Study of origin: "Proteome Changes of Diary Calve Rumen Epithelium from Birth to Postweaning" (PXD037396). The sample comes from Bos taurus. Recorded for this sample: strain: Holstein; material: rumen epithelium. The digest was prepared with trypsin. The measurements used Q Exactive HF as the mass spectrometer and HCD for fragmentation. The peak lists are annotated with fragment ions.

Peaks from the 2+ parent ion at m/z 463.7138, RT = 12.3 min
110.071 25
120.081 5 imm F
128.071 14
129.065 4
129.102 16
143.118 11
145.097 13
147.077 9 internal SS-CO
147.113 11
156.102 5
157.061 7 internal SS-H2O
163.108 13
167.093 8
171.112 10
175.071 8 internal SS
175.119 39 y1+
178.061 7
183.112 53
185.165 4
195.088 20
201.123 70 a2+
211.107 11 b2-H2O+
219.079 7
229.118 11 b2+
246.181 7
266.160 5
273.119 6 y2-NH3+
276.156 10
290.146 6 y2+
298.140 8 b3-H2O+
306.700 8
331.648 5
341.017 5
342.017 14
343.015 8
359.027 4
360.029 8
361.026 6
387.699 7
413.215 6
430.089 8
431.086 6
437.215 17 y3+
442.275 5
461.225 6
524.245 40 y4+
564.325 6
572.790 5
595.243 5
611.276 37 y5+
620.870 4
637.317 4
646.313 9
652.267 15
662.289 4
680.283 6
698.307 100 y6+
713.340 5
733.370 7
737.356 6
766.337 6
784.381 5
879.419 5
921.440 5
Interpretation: EVSSSFDR (prob. 0.99)
Elemental formula: C38H59N11O16
Precursor mass error: -1.2 ppm
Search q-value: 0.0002
Organism: Bos taurus
Measured neutral mass: 925.413 Da